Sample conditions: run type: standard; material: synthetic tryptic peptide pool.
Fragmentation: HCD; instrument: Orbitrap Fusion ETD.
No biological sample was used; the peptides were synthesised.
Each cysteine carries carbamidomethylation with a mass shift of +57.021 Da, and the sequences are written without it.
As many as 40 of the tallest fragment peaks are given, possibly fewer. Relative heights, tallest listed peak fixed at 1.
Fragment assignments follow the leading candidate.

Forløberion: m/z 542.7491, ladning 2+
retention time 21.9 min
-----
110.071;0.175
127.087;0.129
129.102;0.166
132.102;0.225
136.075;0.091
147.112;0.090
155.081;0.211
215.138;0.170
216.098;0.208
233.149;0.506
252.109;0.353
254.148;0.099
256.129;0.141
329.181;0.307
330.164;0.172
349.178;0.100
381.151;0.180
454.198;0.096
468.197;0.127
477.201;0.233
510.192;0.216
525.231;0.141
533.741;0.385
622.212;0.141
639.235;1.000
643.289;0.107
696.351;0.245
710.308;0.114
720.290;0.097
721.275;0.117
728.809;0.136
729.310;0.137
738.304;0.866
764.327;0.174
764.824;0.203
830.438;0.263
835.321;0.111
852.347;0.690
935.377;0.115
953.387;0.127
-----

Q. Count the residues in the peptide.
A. Residues: 9.

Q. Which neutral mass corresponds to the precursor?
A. 1083.484 Da, from (m/z − 1.00728) × 2.

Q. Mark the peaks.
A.
y1+	132.102
y2+	233.149
b2+	252.109
b3+	381.151
b4+	510.192
b5+	639.235
b6+	738.304
b7+	852.347
b8+	953.387
b8++	477.201
y2-H2O+	215.138
y3-H2O+	329.181
y3-NH3+	330.164
b5-NH3+	622.212
b6-H2O+	720.290
b6-NH3+	721.275
b7-NH3+	835.321
b8-H2O+	935.377
b8-H2O++	468.197
a6+	710.308
precursor-H2O++	533.741
int. NT	216.098
imm(H)	110.071

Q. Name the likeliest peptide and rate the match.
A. NHEEEVNTL (high, 99%)

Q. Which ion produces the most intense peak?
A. At m/z 639.235 the ion is b5+, which denotes the first 5 residues (NHEEE), charge 1+.

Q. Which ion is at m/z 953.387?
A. The ion at m/z 953.387 is b8+, corresponding to the first 8 residues (NHEEEVNT), charge 1+.